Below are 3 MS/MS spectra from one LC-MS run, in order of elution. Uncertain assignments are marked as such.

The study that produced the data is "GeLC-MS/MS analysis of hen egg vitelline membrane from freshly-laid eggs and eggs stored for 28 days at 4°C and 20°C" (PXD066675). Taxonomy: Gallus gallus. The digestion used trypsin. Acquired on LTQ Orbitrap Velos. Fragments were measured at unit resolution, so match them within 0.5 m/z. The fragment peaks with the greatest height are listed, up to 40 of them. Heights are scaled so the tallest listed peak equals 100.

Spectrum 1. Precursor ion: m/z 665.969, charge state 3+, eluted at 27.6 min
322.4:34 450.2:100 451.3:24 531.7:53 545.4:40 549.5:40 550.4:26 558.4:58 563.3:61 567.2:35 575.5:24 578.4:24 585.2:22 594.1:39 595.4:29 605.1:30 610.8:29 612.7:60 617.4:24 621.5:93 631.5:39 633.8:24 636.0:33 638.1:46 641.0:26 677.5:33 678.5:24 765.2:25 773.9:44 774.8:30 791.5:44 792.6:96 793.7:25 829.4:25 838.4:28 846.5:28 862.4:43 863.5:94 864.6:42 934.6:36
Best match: SEKSQGGGDDTAAN(+0.98)NIQFR - about even, 60% / SEKSQGGGDDTAANN(+0.98)IQFR - less likely, 35%
Protein match: Vitelline membrane outer layer protein 1 (VMO1, P41366)
Fragment ions, taking the likeliest candidate: 322.4 y2 | 450.2 y3 | 451.3 y3 iso1 | 531.7 b11^2 | 545.4 y4-H2O | 563.3 y4 | 594.1 y17^3 or b13-H2O^2 | 617.4 b6 | 677.5 y5 | 765.2 b16-H2O^2 | 773.9 b16^2 | 792.6 y6 | 793.7 y6 iso1 | 846.5 b9 | 863.5 y7 | 864.6 y7 iso1 | 934.6 y8

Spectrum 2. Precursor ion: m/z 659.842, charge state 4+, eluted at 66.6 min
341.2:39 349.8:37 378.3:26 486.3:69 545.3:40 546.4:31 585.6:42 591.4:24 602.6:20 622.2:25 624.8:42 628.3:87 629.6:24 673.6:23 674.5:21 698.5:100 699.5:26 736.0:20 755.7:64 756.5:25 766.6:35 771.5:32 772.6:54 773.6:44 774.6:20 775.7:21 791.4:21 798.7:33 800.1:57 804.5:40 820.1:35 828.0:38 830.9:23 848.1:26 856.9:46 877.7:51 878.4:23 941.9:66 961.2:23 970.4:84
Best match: NLIYITC(+71.04)HLKVTPADQGPDPQNK - less likely, 30% / something else - more likely than not, 70%
Fragment ions: 341.2 b3 | 378.3 y7^2 | 486.3 y4 | 585.6 b15^3 | 628.3 b16^3 | 698.5 y6 | 699.5 y6 iso1 | 736.0 b12^2 | 755.7 y7 | 756.5 y7 iso1 | 775.7 b13-H2O^2 | 804.5 y15^2 | 820.1 b14^2 | 830.9 b22^3 | 877.7 b15^2 | 941.9 b16^2 | 961.2 b17-H2O^2 | 970.4 b17^2

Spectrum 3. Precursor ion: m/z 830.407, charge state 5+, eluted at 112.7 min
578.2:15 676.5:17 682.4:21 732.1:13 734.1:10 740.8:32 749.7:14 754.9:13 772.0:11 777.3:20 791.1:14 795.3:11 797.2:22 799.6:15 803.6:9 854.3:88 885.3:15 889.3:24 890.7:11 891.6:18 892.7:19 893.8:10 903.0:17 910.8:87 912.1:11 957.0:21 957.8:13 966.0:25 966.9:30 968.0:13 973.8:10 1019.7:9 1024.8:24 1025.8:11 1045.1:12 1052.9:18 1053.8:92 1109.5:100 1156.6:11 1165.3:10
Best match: LM(+15.99)SDDW(+15.99)STERPFTGFQLGDILNIQAEVSTENHVPLR - less likely, 20% / LM(+15.99)SDDWSTERP(+15.99)FTGFQLGDILNIQAEVSTENHVPLR - less likely, 10% / something else - more likely than not, 70%
Fragment ions, taking the likeliest candidate: 578.2 b5 | 749.7 b12^2 | 797.2 y14^2 | 854.3 y15^2 | 910.8 y16^2 | 966.0 b16^2 or y26^3 | 1024.8 y18^2 | 1109.5 y20^2